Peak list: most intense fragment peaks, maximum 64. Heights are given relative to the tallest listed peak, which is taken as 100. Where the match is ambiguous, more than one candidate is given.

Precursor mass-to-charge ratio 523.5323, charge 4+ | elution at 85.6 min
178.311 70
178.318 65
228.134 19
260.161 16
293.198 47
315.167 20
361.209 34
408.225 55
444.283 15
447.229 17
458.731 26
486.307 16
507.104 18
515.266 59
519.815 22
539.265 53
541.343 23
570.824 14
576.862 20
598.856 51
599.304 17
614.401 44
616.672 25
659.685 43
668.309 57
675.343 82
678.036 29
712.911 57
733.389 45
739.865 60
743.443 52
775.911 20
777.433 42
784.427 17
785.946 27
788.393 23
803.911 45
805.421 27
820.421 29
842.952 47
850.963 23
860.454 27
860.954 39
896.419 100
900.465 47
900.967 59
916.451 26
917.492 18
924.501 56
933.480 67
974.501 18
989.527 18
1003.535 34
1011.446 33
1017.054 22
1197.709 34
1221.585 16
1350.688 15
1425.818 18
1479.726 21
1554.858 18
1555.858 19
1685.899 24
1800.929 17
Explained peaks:
| m/z | ion |
|---|---|
| 444.28 | y7²⁺ |
| 850.96 | y14²⁺ |
| 486.31 | z4 |
| 614.40 | z5 +K |
| 743.44 | z6 +E |
| 541.34 | z9²⁺ +LPK |
| 598.86 | z10²⁺ +D |
| 712.91 | z12²⁺ +LD |
| 777.43 | z13²⁺ +E |
| 842.95 | z14²⁺ +M |
| 900.47 | z15²⁺ +D |
| 293.20 | c2 +KF |
| 408.23 | c3 +D |
| 539.27 | c4 +M |
| 668.31 | c5 +E |
| 896.42 | c7 +LD |
| 1011.45 | c8 +D |
| 1221.59 | c10 +LP |
| 675.34 | c11²⁺ +K |
| 739.87 | c12²⁺ +E |
| 803.91 | c13²⁺ +K |
| 860.45 | c14²⁺ +L |
| 924.50 | c15²⁺ +K |
| 616.67 | c15³⁺ |
| 659.69 | c16³⁺ +E |
| 1197.71 | z10+H |
| 1425.82 | z12+H |
| 1554.86 | z13+H |
| 1685.90 | z14+H |
| 1800.93 | z15+H |
| 860.95 | c14²⁺+i |
| 900.97 | z15²⁺+i |
| 1555.86 | z13+H+i |
Likeliest peptide: KFDMELDDLPKEKLKEL, probability 99%
PTMs: none | Theoretical neutral mass: 2090.0969 Da | Precursor error: +1.5 ppm | Matched intensity: 61% | Bond coverage: 13 of 16 | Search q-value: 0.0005 | Protein: Mitogen-activated protein kinase 1 (MAPK1, P28482) | Residues: 330-346 | Taxon: Homo sapiens | Neutral mass: 2090.100 Da | Residues whose order the peaks leave open: K1-F2, L6-D7, L9-P10

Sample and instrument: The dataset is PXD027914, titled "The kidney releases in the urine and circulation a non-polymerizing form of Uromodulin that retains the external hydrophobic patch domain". Sample: Homo sapiens. Sample conditions: method: Orbitrap Fusion Lumos, chymotrypsin digest, EThcD. Digested with chymotrypsin. Fragmentation by EThcD.